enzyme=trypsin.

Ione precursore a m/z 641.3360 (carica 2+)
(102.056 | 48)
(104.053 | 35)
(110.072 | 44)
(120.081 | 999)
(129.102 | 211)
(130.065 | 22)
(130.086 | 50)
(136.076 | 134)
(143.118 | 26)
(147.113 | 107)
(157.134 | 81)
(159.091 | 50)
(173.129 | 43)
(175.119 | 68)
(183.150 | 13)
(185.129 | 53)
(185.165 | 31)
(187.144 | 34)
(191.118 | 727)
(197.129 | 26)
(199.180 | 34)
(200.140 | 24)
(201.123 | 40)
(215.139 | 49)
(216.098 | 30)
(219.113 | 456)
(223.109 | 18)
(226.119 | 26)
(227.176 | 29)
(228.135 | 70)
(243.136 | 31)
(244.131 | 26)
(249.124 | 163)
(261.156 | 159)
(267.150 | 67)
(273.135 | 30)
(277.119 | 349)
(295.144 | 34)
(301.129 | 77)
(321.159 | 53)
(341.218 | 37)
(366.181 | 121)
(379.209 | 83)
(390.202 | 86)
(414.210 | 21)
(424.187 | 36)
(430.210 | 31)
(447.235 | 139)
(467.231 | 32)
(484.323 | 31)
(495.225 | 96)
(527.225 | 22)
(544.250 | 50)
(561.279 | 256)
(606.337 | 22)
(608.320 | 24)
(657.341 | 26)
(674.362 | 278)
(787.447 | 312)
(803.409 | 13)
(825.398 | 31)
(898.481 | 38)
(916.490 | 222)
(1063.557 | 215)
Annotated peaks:
ion	m/z
imm. F	120.08
a2	191.12
b2	219.11
int. FE	277.12
y6	787.45
y5	674.36
y4	561.28
y7	916.49
y8	1063.56
y1-H2O	129.10
int. FE-CO	249.12
y2	261.16
y3	447.24
b3	366.18
y1	147.11
b4	495.23
int. FEI	390.20
int. NW	301.13
int. IN	228.14
int. FF-CO	267.15
imm. W	159.09
y1-NH3	130.09
y4-NH3	544.25
int. EI-CO	215.14
imm. E	102.06
y7-H2O	898.48
int. IIN	341.22
int. FFE	424.19
int. II-CO	199.18
int. FF	295.14
a4	467.23
int. EI	243.14
y3-NH3	430.21
int. NW-CO	273.14
int. II	227.18
y2-NH3	244.13
y5-NH3	657.34
int. IN-CO	200.14
Ranking: {"AFFEIINWNK": 0.99}
Modifications: none; Molecular formula: C63H88N14O15; Calculated mass: 1280.6554 Da; Precursor mass error: +1.6 ppm; Explained intensity: 85%; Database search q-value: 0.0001; Observed mass: 1280.657 Da